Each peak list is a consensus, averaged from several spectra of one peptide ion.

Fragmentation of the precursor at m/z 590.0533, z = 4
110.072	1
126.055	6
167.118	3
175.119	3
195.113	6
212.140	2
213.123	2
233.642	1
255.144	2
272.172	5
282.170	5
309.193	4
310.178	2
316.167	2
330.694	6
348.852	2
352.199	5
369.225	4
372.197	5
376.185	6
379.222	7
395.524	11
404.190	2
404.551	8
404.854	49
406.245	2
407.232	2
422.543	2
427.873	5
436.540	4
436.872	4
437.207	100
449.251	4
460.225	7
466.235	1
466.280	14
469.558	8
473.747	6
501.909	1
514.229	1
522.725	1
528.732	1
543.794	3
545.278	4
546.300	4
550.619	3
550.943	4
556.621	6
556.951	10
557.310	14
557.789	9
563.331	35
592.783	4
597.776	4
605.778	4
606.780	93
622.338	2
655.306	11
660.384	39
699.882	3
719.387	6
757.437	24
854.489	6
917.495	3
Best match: [+144.1021]-RRRS[+79.9663]PS[+79.9663]PAPPPPPPPPPPR
Reliability: 0.99
Molecular formula: C97[13C]3H163N32[15N]O29P2 | Intensity explained: 77% | Organism: Mus musculus | Residues the ladder does not order: R1-A8
Assignments:
110.072	1 = none
126.055	6 = none
167.118	3 = internal PP-CO
175.119	3 = y1+
195.113	6 = internal PP
212.140	2 = none
213.123	2 = none
233.642	1 = y4++
255.144	2 = y2-NH3+
272.172	5 = y2+
282.170	5 = y5++
309.193	4 = none
310.178	2 = none
316.167	2 = none
330.694	6 = y6++
348.852	2 = none
352.199	5 = y3-NH3+
369.225	4 = y3+
372.197	5 = none
376.185	6 = none
379.222	7 = y7++
395.524	11 = none
404.190	2 = none
404.551	8 = none
404.854	49 = b8+++
406.245	2 = none
407.232	2 = none
422.543	2 = none
427.873	5 = none
436.540	4 = none
436.872	4 = none
437.207	100 = b9+++
449.251	4 = y4-NH3+
460.225	7 = none
466.235	1 = none
466.280	14 = y4+
469.558	8 = b10+++
473.747	6 = b6-H3PO4++
501.909	1 = b11+++
514.229	1 = none
522.725	1 = none
528.732	1 = none
543.794	3 = none
545.278	4 = none
546.300	4 = y5-NH3+
550.619	3 = none
550.943	4 = none
556.621	6 = none
556.951	10 = none
557.310	14 = internal PAPPPP
557.789	9 = b8-H3PO4++
563.331	35 = y5+
592.783	4 = none
597.776	4 = b8-H2O++
605.778	4 = none
606.780	93 = b8++
622.338	2 = none
655.306	11 = b9++
660.384	39 = y6+
699.882	3 = none
719.387	6 = none
757.437	24 = y7+
854.489	6 = y8+
917.495	3 = none

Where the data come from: The biological material was derived from Mus musculus. Fragmented using HCD.